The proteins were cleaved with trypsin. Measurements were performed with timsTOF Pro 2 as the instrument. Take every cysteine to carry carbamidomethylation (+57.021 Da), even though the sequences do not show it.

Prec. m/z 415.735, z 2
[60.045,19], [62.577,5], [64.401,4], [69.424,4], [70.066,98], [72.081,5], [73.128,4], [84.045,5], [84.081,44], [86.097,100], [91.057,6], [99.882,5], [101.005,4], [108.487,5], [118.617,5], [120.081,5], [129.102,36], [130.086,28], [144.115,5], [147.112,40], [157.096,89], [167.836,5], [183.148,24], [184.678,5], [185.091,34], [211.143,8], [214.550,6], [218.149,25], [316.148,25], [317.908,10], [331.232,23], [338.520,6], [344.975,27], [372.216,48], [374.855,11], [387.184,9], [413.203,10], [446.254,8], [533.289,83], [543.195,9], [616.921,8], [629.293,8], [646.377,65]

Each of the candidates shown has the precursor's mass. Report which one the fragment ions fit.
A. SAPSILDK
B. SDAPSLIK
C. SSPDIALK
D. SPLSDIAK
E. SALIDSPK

SPLSDIAK, labeled D. Matched b and y ions by option: 2 for A, 2 for B, 3 for C, 8 for D and 2 for E.

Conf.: almost certain
Identified fragments:
mz,ion
86.097,immonium L/I
70.066,immonium P
157.096,a2
533.289,y5
646.377,y6
372.216,y7++
84.081,immonium K-NH3
147.112,y1
129.102,y1-H2O
185.091,b2
130.086,y1-NH3
316.148,int LSD
218.149,y2
183.148,int PL-CO
331.232,y3
60.045,a1
413.203,int PLSD
387.184,int SDIA
211.143,int PL
446.254,y4